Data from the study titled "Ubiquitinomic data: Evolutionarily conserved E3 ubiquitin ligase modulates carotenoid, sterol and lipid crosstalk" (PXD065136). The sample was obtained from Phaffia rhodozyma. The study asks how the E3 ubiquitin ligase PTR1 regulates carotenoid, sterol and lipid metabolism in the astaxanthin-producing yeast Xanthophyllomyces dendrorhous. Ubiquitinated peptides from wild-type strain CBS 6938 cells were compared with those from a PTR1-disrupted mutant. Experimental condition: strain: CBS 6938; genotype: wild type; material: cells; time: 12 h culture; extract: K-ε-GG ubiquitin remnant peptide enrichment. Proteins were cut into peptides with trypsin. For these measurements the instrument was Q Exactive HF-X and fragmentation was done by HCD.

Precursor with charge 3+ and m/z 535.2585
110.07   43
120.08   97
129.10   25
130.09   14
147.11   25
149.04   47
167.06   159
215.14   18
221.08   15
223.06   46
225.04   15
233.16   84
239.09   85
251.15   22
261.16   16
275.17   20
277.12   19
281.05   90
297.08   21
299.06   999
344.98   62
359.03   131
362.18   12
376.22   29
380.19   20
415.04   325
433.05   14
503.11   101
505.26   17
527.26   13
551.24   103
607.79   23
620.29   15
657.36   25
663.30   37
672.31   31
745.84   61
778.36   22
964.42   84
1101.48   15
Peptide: LFELHGESADETGAK [very high, 99%]
PTMs: none
Elemental formula: C69H106N18O26
Mass error: +0.7 ppm
Explained intensity: 27%
Bond coverage: 11 of 14
Taxon: Phaffia rhodozyma
Precursor neutral mass: 1602.754 Da
Residues the ladder does not order: G6-E7, S8-A9, G13-A14
What each peak is: y11++ (551.24), imm(F) (120.08), a2 (233.16), y10 (964.42), y14++ (745.84), imm(H) (110.07), y13-H2O++ (663.30), y13++ (672.31), y4 (376.22), y1 (147.11), y1-H2O (129.10), y12++ (607.79), y8 (778.36), y3 (275.17), int ELH (380.19), y5 (505.26), b2 (261.16), y11 (1101.48), y6 (620.29), y1-NH3 (130.09), int FELH (527.26), int ELH-H2O (362.18)